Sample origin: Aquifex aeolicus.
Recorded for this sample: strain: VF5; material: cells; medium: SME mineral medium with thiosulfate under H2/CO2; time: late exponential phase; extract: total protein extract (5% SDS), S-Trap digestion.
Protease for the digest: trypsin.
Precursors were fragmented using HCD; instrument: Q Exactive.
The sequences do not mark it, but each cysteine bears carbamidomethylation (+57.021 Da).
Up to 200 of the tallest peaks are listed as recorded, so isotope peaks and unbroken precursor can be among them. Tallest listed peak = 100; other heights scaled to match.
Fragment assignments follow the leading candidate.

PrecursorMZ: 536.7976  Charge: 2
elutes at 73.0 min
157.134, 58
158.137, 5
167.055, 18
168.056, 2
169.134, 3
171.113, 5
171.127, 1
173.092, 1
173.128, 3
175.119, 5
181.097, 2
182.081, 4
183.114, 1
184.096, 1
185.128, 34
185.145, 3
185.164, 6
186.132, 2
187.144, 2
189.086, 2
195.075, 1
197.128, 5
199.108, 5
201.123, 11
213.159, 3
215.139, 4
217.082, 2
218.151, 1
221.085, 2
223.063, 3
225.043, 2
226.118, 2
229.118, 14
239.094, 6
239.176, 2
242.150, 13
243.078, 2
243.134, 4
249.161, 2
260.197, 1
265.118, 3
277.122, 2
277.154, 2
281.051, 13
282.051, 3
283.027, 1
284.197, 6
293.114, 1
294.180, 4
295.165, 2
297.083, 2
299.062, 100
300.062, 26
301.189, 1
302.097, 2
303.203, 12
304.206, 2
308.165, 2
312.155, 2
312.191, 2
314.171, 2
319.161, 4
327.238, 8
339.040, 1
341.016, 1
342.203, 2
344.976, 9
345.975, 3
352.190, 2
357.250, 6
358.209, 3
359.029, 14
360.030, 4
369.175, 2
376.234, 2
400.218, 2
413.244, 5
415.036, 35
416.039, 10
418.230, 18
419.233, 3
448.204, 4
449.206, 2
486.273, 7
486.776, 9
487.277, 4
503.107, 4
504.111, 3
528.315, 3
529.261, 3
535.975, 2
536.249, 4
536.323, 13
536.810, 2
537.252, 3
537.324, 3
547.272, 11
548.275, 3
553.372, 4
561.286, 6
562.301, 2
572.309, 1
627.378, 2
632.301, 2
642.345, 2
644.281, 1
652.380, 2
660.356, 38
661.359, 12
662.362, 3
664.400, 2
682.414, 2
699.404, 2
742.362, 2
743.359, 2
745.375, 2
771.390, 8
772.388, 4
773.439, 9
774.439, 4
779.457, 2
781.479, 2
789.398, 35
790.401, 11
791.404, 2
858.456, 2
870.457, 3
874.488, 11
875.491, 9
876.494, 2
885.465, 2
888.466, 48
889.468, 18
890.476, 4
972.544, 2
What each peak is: 157.134 is a2; 888.466 is y8; 660.356 is y6; 789.398 is y7; 185.128 is b2; 418.230 is y4; 889.468 is y8 isotope; 303.203 is y3; 661.359 is y6 isotope; 790.401 is y7 isotope; 547.272 is y5; 771.390 is y7-H2O; 284.197 is b3; 158.137 is a2 isotope; 413.244 is b4; 772.388 is y7-H2O isotope; 890.476 is y8 2nd isotope; 548.275 is y5 isotope; 419.233 is y4 isotope; 870.457 is y8-H2O; 529.261 is y5-H2O; 662.362 is y6 2nd isotope; 186.132 is b2 isotope; 304.206 is y3 isotope; 400.218 is y4-H2O; 342.203 is internal-IVE; 302.097 is internal-EDG; 791.404 is y7 2nd isotope; 642.345 is y6-H2O
Plausible peptides:
  AIVELEDGVK, high, 99%
Modified residues: none; Theoretical neutral mass: 1071.5812 Da; Precursor mass error: -0.5 ppm; Bonds covered: 6 of 9; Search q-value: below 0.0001; From protein: Small ribosomal subunit protein bS1 (rpsA, O67462); Observed mass: 1071.581 Da; Order not shown by the fragments: A1-I2, G8-K10
Probable co-eluting peptide: VPTIVIEGDK, charge 2, m/z 535.81; its peaks: 197.128 is b2; 319.161 is y3; 448.204 is y4; 561.286 is y5; 773.439 is y7; 874.488 is y8